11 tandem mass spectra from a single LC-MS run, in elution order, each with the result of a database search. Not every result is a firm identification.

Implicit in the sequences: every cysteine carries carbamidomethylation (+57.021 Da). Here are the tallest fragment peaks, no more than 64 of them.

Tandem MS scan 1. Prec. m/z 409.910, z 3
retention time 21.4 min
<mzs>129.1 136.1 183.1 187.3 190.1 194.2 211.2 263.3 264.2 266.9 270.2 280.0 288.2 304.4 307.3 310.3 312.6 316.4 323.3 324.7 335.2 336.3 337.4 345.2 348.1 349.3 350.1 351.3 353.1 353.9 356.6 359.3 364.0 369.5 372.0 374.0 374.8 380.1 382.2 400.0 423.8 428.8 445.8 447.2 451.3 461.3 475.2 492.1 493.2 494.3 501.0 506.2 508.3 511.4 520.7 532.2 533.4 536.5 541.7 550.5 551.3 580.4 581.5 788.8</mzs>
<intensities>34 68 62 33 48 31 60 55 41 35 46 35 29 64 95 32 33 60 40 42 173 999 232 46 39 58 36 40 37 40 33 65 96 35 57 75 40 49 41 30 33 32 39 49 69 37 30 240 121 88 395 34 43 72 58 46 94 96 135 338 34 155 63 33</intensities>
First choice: KVVLAHSGAFAK (0.90)
Mods: none
Bond coverage: 4 of 11
Ions assigned:
580.4,y6
501.0,y10++
550.5,y11++
511.4,b5
492.1,y10-H2O++
541.7,b11++ or y11-H2O++
581.5,y6 13C

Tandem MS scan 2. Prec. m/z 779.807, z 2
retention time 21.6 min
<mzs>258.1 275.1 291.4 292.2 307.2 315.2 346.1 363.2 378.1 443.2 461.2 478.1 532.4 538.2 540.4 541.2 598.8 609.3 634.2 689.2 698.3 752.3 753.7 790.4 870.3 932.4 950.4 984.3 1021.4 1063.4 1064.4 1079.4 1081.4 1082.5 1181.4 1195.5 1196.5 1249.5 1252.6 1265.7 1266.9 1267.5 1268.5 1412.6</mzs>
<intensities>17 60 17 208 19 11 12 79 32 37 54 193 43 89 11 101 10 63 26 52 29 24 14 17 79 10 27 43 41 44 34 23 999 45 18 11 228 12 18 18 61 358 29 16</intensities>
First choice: YQADPNTCACACK (0.99)
Mods: only the fixed ones
Bond coverage: 12 of 12
Ions assigned:
307.2,y2
378.1,y3
538.2,y4
609.3,y5
870.3,y7
984.3,y8
1081.4,y9
541.2,y9++
1196.5,y10
1267.5,y11
634.2,y11++
698.3,y12++
292.2,b2
363.2,b3
478.1,b4
689.2,b6
790.4,b7
950.4,b8
1021.4,b9
1181.4,b10
1412.6,b12
752.3,y6-NH3
1063.4,y9-H2O
275.1,b2-NH3
346.1,b3-NH3
461.2,b4-NH3
1082.5,y9 13C
1268.5,y11 13C

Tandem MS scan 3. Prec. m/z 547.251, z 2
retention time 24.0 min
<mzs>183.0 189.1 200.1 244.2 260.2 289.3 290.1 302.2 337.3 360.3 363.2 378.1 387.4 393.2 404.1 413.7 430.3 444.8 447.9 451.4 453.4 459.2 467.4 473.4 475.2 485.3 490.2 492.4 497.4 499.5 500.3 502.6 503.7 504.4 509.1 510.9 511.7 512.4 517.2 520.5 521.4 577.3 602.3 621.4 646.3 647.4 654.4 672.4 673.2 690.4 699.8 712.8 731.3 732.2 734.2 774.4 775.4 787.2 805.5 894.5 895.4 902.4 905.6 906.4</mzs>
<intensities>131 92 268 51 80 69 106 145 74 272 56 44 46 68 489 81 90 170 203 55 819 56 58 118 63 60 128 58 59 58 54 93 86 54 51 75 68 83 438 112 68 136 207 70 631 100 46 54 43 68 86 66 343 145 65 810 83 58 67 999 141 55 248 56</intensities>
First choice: ETMQSLNDR (0.80)
Ions assigned:
290.1,y2
404.1,y3
517.2,y4
490.2,b4
690.4,b6
672.4,b6-H2O

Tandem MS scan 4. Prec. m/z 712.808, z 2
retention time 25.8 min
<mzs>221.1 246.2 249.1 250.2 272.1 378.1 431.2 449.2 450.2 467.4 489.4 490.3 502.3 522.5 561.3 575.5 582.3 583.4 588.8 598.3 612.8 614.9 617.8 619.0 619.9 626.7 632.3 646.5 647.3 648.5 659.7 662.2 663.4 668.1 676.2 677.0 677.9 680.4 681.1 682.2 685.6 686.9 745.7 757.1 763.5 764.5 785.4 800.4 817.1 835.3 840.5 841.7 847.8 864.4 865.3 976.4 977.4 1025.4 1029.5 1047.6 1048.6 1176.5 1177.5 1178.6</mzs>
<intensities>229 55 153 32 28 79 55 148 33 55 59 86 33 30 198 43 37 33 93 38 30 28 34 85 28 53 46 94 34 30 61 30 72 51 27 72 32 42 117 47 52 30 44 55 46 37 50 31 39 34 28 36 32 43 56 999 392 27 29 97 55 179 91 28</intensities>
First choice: TFEAWNADEDAR (0.85) / TFEAWNDAEDAR (0.05)
Mods: none
Bond coverage: 6 of 11
Ions assigned, taking the likeliest candidate:
246.2,y2
490.3,y4
976.4,y8
1047.6,y9
1176.5,y10
588.8,y10++
662.2,y11++
249.1,b2
378.1,b3
449.2,b4
1029.5,y9-H2O
431.2,b4-H2O
221.1,a2
450.2,b4 13C
977.4,y8 13C
1048.6,y9 13C
1177.5,y10 13C

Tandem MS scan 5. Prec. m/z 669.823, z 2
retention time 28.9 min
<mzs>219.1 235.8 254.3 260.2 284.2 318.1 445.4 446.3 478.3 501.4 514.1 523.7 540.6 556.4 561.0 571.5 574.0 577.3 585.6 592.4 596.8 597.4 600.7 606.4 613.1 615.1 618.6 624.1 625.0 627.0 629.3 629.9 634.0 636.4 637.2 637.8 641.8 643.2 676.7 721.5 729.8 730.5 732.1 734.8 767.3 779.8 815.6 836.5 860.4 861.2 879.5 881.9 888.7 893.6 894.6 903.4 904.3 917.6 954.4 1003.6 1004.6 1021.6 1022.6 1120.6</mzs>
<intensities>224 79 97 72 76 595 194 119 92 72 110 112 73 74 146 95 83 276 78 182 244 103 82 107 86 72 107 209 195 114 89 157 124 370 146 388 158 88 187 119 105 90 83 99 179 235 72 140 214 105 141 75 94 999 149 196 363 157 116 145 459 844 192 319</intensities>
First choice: M[Oxidation]AVQGDEFGQLK (0.99)
Mods: oxidation on M1
Bond coverage: 8 of 11
Ions assigned:
260.2,y2
445.4,y4
592.4,y5
721.5,y6
836.5,y7
893.6,y8
1021.6,y9
1120.6,y10
561.0,y10++
219.1,b2
318.1,b3
446.3,b4
1004.6,y9-NH3
894.6,y8 13C
1022.6,y9 13C

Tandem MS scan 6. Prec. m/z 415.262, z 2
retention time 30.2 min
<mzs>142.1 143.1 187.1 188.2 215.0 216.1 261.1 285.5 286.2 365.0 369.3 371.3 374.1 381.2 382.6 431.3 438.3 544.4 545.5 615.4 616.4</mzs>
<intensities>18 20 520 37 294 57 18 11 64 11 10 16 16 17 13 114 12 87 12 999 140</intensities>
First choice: TIALGIGGK (0.98)
Mods: none
Bond coverage: 4 of 8
Ions assigned:
261.1,y3
431.3,y5
544.4,y6
615.4,y7
215.0,b2
286.2,b3
187.1,a2
545.5,y6 13C
616.4,y7 13C

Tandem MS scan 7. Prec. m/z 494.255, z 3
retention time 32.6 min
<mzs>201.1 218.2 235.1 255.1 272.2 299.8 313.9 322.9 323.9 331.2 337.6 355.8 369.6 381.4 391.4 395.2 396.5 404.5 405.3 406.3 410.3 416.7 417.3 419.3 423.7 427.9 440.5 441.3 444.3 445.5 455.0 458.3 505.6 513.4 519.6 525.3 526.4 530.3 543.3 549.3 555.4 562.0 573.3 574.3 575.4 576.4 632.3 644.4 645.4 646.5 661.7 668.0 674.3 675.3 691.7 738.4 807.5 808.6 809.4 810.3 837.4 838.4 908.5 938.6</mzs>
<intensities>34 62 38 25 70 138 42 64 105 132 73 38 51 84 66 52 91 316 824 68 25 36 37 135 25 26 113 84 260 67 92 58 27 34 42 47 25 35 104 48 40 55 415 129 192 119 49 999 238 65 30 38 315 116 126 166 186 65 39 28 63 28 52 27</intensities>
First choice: VGRDDMYAELLAK (0.99)
Mods: none
Bond coverage: 9 of 12
Ions assigned:
218.2,y2
331.2,y3
444.3,y4
573.3,y5
644.4,y6
807.5,y7
404.5,y7++
938.6,y8
691.7,y12++
543.3,b5
272.2,b5++
674.3,b6
837.4,b7
419.3,b7++
908.5,b8
455.0,b8++
632.3,b11++
668.0,b12++
201.1,y2-NH3
555.4,y5-H2O
525.3,b5-H2O
445.5,y4 13C
574.3,y5 13C
645.4,y6 13C
675.3,b6 13C
808.6,y7 13C
838.4,b7 13C

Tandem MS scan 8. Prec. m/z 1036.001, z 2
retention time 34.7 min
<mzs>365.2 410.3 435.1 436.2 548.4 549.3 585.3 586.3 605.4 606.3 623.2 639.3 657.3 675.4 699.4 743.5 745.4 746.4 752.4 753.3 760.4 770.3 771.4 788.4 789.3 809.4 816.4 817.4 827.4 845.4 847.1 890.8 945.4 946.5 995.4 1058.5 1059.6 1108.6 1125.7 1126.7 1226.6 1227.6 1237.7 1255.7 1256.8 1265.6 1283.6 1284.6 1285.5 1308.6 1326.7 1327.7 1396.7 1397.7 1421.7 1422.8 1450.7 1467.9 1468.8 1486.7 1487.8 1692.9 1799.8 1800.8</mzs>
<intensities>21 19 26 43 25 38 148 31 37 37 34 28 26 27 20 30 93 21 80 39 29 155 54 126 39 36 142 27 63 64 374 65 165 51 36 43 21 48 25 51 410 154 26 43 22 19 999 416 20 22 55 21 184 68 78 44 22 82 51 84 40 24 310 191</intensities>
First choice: GFSSPQALGPALEACPTDPR (0.99)
Mods: only the fixed ones
Bond coverage: 11 of 19
Ions assigned:
585.3,y5
745.4,y6
816.4,y7
945.4,y8
1058.5,y9
1226.6,y11
1283.6,y12
1396.7,y13
1467.9,y14
1692.9,y16
847.1,y16++
675.4,b7
788.4,b8
845.4,b9
1126.7,b12
1255.7,b13
1326.7,b14
1486.7,b15
1799.8,b18
1265.6,y12-H2O
1450.7,y14-NH3
657.3,b7-H2O
770.3,b8-H2O
827.4,b9-H2O
995.4,b11-H2O
1108.6,b12-H2O
1237.7,b13-H2O
1308.6,b14-H2O
760.4,a8
746.4,y6 13C
789.3,b8 13C
946.5,y8 13C
1059.6,y9 13C
1227.6,y11 13C
1256.8,b13 13C
1284.6,y12 13C
1327.7,b14 13C
1397.7,y13 13C
1487.8,b15 13C
1800.8,b18 13C

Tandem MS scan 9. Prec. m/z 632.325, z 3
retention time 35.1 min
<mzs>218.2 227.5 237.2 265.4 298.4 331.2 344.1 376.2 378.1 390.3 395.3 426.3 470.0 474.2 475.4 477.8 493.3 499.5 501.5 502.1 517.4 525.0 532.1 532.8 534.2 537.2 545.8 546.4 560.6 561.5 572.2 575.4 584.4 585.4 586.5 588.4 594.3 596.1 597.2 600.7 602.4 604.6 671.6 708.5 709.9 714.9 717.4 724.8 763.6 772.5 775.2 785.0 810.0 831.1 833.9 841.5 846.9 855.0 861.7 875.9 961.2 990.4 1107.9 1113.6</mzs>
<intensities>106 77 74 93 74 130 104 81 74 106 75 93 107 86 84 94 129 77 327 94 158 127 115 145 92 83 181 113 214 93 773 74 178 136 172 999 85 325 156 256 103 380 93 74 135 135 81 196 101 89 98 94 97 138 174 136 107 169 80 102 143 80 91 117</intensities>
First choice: unknown

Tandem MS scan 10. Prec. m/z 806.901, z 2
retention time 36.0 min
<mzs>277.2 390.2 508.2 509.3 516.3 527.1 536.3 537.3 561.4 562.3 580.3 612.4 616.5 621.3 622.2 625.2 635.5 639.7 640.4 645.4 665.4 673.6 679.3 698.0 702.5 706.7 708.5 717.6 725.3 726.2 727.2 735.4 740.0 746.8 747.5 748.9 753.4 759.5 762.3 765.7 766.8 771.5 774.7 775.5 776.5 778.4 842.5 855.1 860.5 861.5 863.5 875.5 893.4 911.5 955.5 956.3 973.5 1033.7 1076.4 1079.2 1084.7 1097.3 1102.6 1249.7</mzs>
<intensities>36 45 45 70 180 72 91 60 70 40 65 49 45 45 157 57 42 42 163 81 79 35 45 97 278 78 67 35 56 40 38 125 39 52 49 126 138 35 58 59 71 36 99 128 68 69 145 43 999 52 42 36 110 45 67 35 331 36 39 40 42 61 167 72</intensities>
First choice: LSYFEIGTGEGGNLR (0.99)
Mods: none
Bond coverage: 7 of 14
Ions assigned:
516.3,y5
645.4,y6
702.5,y7
860.5,y9
973.5,y10
1102.6,y11
1249.7,y12
640.4,b5
753.4,b6
911.5,b8
842.5,y9-H2O
955.5,y10-H2O
1084.7,y11-H2O
698.0,y13-H2O++
622.2,b5-H2O
735.4,b6-H2O
893.4,b8-H2O
612.4,a5
861.5,y9 13C

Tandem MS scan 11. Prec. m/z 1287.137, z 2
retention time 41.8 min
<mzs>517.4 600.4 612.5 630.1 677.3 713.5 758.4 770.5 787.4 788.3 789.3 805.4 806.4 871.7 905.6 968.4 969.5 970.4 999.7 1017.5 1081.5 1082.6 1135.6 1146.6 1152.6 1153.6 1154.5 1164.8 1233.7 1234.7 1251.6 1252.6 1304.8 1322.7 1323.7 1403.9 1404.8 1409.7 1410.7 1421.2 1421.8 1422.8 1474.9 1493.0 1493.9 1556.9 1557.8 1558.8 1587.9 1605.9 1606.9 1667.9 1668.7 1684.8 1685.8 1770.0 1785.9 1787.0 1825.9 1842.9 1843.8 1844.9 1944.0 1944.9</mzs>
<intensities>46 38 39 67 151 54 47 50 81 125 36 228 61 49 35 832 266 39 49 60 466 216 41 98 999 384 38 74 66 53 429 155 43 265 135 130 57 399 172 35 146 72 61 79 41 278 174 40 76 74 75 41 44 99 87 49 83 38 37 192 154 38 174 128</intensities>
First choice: IGAAGFLTGTQFSAVALYQNEDSGR (0.99)
Mods: none
Bond coverage: 12 of 24
Ions assigned:
677.3,y6
805.4,y7
968.4,y8
1081.5,y9
1152.6,y10
1409.7,y13
1556.9,y14
1684.8,y15
1785.9,y16
1842.9,y17
1944.0,y18
517.4,b6
1017.5,b11
1164.8,b12
1421.8,b15
1493.0,b16
1605.9,b17
787.4,y7-H2O
1135.6,y10-NH3
1667.9,y15-NH3
1825.9,y17-NH3
612.5,b7-H2O
713.5,b8-H2O
770.5,b9-H2O
999.7,b11-H2O
1146.6,b12-H2O
1403.9,b15-H2O
1474.9,b16-H2O
1587.9,b17-H2O
788.3,y7-NH3 or b9
1251.6,y11 or b13
1322.7,y12 or b14
806.4,y7 13C
969.5,y8 13C
1082.6,y9 13C
1153.6,y10 13C
1410.7,y13 13C
1422.8,b15 13C
1493.9,b16 13C
1557.8,y14 13C
1606.9,b17 13C
1668.7,y15-NH3 13C
1685.8,y15 13C
1787.0,y16 13C
1843.8,y17 13C
1944.9,y18 13C

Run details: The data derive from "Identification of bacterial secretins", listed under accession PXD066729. Experimental condition: organism: Microcoleus autumnalis (Phormidium autumnale); material: cell envelope. For digestion, trypsin was used. Fragmentation by CID; spectra measured on LTQ Orbitrap Elite. The fragment scans are low resolution (about ±0.5 m/z).